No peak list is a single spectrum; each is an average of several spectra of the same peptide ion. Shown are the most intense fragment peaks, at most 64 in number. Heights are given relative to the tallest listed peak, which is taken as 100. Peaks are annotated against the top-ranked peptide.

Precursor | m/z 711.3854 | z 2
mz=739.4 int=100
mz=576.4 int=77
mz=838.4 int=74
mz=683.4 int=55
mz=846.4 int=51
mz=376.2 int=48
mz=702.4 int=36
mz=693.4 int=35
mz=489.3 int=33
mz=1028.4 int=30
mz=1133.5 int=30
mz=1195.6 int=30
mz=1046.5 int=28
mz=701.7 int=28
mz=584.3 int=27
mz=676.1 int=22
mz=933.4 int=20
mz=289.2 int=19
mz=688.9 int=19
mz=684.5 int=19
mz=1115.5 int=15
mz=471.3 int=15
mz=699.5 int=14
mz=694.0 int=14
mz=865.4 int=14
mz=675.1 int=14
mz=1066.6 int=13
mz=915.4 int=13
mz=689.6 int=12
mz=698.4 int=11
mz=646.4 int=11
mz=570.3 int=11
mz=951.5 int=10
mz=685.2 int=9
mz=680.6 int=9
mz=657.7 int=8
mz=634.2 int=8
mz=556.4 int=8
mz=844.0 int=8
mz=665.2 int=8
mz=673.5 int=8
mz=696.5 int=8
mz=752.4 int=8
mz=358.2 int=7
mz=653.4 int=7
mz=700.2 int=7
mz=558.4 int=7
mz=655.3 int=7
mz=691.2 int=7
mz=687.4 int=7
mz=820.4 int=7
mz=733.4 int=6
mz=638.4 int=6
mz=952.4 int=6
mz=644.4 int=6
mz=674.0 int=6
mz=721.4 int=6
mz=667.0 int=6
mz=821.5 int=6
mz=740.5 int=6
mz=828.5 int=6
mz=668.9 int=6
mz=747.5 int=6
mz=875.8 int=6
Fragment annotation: 289.2 (y2); 358.2 (y3-H2O); 376.2 (y3); 471.3 (b4 or y4-H2O); 489.3 (y4); 556.4 (a5); 558.4 (y5-H2O); 576.4 (y5); 584.3 (b5); 683.4 (b6); 684.5 (b6 iso1); 702.4 (precursor-H2O^2); 721.4 (y6-H2O); 739.4 (y6); 740.5 (y6 iso1); 820.4 (y7-H2O); 828.5 (b7-H2O); 838.4 (y7); 846.4 (b7); 915.4 (b8-H2O); 933.4 (b8); 951.5 (y8); 952.4 (y8 iso1); 1046.5 (b9); 1066.6 (y9); 1133.5 (b10); 1195.6 (y10)
Peptide matches:
1. IIEDIVYSLSNR (99%)
PTMs: none
Monoisotopic mass: 1420.7562 Da
Backbone bonds with an ion: 9 of 11
From protein: Probable sulfite reductase [NADPH] flavoprotein component (SPCC584.01c, Q09878)
Protein positions: 19-30
Residues the ladder does not order: N11-R12

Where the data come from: The specimen is from Schizosaccharomyces pombe. Ion dissociation was performed by CID. Fragment m/z values are accurate only to about 0.5.